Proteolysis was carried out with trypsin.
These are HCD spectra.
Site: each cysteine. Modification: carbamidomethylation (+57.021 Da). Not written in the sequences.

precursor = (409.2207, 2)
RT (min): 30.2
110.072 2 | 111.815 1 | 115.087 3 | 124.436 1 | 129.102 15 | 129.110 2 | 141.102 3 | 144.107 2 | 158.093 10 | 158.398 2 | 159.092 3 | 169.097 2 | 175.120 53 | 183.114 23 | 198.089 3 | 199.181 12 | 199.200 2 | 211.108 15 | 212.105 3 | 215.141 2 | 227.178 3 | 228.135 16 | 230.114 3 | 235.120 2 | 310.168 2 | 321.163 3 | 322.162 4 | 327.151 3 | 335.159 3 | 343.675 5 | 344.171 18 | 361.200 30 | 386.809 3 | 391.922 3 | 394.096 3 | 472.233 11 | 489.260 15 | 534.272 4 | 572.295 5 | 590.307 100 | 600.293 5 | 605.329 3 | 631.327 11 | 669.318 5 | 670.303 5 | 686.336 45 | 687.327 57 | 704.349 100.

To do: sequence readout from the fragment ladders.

The precursor appears at m/z 409.2207 with charge 2+; its neutral mass is 816.427 Da.

We read the y series from the C-terminus, starting from water plus a proton (19.018):
y1 175.120: +156.102 = R
y2 361.200: +186.080 = W
y3 489.260: +128.060 = Q
y4 590.307: +101.047 = T
y5 704.349: +114.042 = N
MH+ exceeds the last y ion by 113.09, corresponding to L/I

Record: peptide INTQWR, matched; mass 816.424 Da, calculated. The ladders do not distinguish L from I.

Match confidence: secure, 99%
Peak assignments: y1-17 at 158.093, imm(W) at 159.092, y1 at 175.120, b2-17 at 211.108, int(TQ-18) at 212.105, b2 at 228.135, int(TQ) at 230.114, y5-18^2 at 343.675, y2-17 at 344.171, y2 at 361.200, y3-17 at 472.233, y3 at 489.260, y4-18 at 572.295, y4 at 590.307, y5-18 at 686.336, y5-17 at 687.327, y5 at 704.349